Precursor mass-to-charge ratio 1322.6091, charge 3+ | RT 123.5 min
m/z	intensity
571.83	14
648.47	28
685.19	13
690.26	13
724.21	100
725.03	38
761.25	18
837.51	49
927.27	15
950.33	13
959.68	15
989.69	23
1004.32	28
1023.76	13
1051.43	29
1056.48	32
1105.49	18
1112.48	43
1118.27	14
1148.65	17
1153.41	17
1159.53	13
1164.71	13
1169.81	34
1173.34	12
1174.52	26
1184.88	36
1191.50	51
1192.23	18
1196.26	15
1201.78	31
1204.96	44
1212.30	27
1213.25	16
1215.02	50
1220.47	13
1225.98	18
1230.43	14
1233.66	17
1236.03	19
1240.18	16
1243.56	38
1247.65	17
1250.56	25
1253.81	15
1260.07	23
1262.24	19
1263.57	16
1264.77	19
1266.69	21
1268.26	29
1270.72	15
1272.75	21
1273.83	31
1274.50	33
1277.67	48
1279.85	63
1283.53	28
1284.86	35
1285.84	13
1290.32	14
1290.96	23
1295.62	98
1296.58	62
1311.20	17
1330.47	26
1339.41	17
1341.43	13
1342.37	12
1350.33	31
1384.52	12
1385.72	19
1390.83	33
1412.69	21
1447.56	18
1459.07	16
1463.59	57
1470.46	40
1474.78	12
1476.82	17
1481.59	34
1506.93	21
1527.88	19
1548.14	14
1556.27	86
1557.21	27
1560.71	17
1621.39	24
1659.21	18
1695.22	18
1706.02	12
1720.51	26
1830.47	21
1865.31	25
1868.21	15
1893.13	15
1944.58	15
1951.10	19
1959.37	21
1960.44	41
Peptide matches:
1. (pyro)-QGEEEEEEEEEEEEEILEENLLPFTIIPNPLAGR (90%)
Modified residues: cyclisation to pyroglutamate on the N-terminus
Calculated monoisotopic mass: 3964.8113 Da
Precursor mass error: -1.5 ppm
Bond coverage: 10 of 33
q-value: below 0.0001
Fragment ions: y12++ at 648.47, b6 at 685.19, y7 at 724.21, y7 13C at 725.03, y8 at 837.51, y18++ at 1004.32, b21++ at 1279.85, y12 at 1295.62, y12 13C at 1296.58, b11 at 1330.47, b23++ at 1384.52, y25++ at 1447.56, b26-H2O++ at 1556.27, y29++ at 1706.02

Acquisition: The peptides come from proteins digested with trypsin. Fragmentation technique: CID. Low-resolution MS/MS; allow 0.5 m/z on fragment masses.